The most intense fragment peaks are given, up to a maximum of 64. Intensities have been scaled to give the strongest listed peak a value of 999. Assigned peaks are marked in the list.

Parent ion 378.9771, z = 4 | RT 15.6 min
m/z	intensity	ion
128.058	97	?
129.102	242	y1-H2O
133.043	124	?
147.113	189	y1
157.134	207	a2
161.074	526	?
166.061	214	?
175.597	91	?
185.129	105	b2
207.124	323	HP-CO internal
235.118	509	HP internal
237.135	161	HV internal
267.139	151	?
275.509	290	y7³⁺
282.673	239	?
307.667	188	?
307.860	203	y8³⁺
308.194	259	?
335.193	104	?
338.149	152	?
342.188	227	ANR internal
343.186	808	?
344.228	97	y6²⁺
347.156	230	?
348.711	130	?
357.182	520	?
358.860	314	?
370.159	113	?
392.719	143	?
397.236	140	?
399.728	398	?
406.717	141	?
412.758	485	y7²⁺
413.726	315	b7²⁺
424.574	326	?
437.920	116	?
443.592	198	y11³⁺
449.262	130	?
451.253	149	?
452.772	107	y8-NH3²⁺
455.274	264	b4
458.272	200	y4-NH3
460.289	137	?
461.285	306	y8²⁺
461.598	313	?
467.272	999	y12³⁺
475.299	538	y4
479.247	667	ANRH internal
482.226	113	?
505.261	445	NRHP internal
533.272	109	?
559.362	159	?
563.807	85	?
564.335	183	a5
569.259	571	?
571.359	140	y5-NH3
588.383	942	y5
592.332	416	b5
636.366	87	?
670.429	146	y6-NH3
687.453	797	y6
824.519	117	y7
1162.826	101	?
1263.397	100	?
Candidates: {"IANRHPHVIARTK": "99%"}
Formula: C66H113N25O16 | Calculated monoisotopic mass: 1511.8797 Da | Error: -0.3 ppm | Matched intensity: 56%

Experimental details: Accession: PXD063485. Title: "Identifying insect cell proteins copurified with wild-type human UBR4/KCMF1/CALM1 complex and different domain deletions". Species: Trichoplusia ni. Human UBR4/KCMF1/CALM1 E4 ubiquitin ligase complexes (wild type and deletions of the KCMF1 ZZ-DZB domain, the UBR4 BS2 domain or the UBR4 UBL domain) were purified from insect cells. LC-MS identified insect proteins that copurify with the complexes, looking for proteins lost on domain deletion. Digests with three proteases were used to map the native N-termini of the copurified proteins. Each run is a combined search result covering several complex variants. Sample conditions: strain: High Five cells; material: purified recombinant human UBR4/KCMF1/CALM1 complex with copurified insect proteins; extract: HisTrap affinity and size-exclusion purification. The sample was digested using trypsin. Data were collected with HCD fragmentation on Orbitrap Exploris 480.